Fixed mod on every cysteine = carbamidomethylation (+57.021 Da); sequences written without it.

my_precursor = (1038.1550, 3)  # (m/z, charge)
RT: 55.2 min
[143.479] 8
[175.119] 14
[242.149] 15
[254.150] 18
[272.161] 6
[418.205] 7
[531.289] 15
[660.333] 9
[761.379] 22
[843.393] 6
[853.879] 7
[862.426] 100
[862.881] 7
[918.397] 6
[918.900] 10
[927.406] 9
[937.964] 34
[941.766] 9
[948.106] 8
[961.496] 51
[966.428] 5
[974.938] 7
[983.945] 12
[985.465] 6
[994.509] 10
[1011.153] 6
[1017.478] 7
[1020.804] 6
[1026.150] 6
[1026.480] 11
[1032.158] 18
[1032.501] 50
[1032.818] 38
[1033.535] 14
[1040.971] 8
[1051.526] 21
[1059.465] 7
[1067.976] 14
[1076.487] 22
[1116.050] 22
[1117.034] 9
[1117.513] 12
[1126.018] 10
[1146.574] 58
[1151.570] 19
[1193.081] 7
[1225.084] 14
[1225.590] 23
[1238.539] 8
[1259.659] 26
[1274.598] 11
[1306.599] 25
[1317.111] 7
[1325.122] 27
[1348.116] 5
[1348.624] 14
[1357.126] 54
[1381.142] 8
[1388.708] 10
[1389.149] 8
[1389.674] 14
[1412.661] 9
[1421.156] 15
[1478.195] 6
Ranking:
  GTLQTM[Dioxidation]M[Oxidation]AENIRDNTELNAVTTELQDR (90%)
Theoretical neutral mass: 3111.4449 Da | Share of listed intensity explained: 81% | Bond coverage: 21 of 26 | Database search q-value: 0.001 | Protein match: Chromosome condensation protein dpy-27 (dpy-27, P48996) | Protein positions: 534-560 | Taxon: Caenorhabditis elegans | Stretches of unproven order: G1-T2, R12-T15, Q25-D26
Interpreted peaks: y1 175.119, internal LQ 242.149, b3-H2O 254.150, b3 272.161, y3 418.205, y4 531.289, y5 660.333, y6 761.379, b15-H2O^2 853.879, y7 862.426, b15^2 862.881, b16-H2O^2 918.397, b16-NH3^2 918.900, b16^2 927.406, y16^2 937.964, y8 961.496, b17-H2O^2 974.938, b17^2 983.945, y25^3 985.465, y17^2 994.509, parent-H2O^3 1032.158, parent-H2O^3 iso1 1032.501, b18^2 1040.971, y18^2 1051.526, b19-NH3^2 1067.976, b19^2 1076.487, y19^2 1116.050, b20-NH3^2 1117.513, b20^2 1126.018, y10 1146.574, y20^2 1151.570, y21-CH4SO^2 1193.081, y21^2 1225.084, y21^2 iso1 1225.590, b11 1238.539, y11 1259.659, y22-CH4SO^2 1274.598, y22^2 1306.599, y23-CH4SO^2 1325.122, y23^2 1357.126, y12 1388.708, y24-CH4SO^2 1389.149, y24^2 1421.156

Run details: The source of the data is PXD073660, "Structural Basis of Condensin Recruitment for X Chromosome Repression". The sample was prepared from Caenorhabditis elegans. Recorded for this sample: treatment: BS3 cross-linking; dose: 0.5 mM BS3; extract: in-gel trypsin digest of cross-linked bands. Proteins were subjected to digestion with trypsin. The instrument in this experiment was Orbitrap Ascend.